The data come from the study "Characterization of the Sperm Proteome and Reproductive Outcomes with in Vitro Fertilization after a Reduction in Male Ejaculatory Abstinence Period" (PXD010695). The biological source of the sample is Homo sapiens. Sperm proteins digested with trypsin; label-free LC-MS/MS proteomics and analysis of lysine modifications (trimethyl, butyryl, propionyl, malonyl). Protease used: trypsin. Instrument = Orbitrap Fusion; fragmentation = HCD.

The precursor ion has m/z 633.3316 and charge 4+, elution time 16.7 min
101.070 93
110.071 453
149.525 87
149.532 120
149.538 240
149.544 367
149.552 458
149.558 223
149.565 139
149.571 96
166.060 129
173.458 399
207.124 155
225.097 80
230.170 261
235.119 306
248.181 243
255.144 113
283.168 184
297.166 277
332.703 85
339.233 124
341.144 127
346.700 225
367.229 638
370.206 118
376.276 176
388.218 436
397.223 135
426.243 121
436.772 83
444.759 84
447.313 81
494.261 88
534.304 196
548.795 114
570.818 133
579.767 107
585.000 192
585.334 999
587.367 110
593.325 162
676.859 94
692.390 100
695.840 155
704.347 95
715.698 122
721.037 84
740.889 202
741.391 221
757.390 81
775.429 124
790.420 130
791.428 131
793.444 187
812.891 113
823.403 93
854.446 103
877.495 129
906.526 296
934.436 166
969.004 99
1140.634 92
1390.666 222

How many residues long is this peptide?
A total of 20 residues.

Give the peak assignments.
- imm Q, 101.070
- imm H, 110.071
- int(PH-CO), 207.124
- int(HS), 225.097
- cleaved tag, 230.170
- int(PH), 235.119
- b3++, 297.166
- a1, 339.233
- int(PDQ), 341.144
- b4++, 346.700
- b1, 367.229
- y3, 370.206
- b5-H2O++, 388.218
- b5++, 397.223
- b6-H2O++, 444.759
- b11+++, 494.261
- b8++, 570.818
- b3, 593.325
- b10++, 676.859
- b4, 692.390
- y12++, 695.840
- y6-H2O, 704.347
- b17+++, 721.037
- b11++, 740.889
- b11++ isotope, 741.391
- b5-H2O, 775.429
- b12++, 790.420
- b5, 793.444
- y14++, 812.891
- y7, 823.403
- b13++, 854.446
- b6, 906.526
- y8-NH3, 934.436
- b15++, 969.004
- b8, 1140.634
- y12, 1390.666

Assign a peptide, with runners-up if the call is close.
(+229.16)-HPEVTLPHPDQVQTQHSHLT [0.99]

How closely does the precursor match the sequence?
Calc. m/z 633.3305, error +1.8 ppm.

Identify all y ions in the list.
y3, y7, y12 and y14.

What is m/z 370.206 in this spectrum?
For m/z 370.206, the assignment is y3: the last 3 residues (HLT), charge 1+.

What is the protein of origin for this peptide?
Leucine-rich repeat-containing protein 37A (LRRC37A, A6NMS7), residues 640 to 659; it is shared, with other genes numbering 2.